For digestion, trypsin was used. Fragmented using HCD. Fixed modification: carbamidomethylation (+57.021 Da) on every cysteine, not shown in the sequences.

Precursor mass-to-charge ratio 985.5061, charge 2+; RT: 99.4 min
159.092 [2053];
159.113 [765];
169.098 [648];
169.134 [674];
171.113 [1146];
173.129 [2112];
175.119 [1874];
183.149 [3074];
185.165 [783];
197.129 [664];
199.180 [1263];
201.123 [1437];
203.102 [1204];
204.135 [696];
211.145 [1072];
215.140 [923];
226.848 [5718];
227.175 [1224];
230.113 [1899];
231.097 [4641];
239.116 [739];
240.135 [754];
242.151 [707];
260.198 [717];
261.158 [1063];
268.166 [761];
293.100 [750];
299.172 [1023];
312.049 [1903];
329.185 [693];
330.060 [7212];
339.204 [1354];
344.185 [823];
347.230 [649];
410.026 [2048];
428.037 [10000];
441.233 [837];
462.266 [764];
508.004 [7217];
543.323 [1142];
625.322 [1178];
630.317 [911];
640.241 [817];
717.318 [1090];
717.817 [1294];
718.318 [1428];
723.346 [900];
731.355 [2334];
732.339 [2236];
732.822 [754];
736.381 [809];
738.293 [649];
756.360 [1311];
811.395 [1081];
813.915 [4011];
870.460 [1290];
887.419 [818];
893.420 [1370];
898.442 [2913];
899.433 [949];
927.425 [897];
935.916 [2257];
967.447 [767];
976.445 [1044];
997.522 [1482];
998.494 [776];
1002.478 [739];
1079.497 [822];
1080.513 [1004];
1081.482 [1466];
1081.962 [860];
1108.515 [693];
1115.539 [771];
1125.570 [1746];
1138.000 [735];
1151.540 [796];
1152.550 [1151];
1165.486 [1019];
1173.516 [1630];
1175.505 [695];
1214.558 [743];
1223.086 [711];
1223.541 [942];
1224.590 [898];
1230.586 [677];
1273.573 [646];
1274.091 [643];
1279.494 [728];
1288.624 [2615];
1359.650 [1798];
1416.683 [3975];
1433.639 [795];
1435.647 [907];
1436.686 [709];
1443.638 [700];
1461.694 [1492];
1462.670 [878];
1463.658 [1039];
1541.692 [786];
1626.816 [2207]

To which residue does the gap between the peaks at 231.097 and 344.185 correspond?
Between the peaks lies a gap of 113.088, matching leucine or isoleucine (L/I), for which the residue mass is 113.084.

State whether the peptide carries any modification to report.
No, none to report.

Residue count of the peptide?
A total of 18 residues.

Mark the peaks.
y2: 260.198
y4: 462.266
y7: 811.395
y8: 898.442
y9: 997.522
y10: 1125.570
y11: 1288.624
y12: 1359.650
y13: 1416.683
y15: 1626.816
y15 2+: 813.915
y16 2+: 870.460
b2: 231.097
b3: 344.185
b4: 441.233
y6-H2O: 736.381
y10-NH3: 1108.515
a2: 203.102
internal IGA: 242.151
internal PIG: 268.166
internal PIGA: 339.204

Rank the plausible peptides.
1. TELPIGAYQVSGEYAMIK (prob. 99%)

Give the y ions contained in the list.
y2, y4, y7, y8, y9, y10, y11, y12, y13, y15 and y16.

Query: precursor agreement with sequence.
m/z calculated: 985.5006. Resulting error: +5.6 ppm.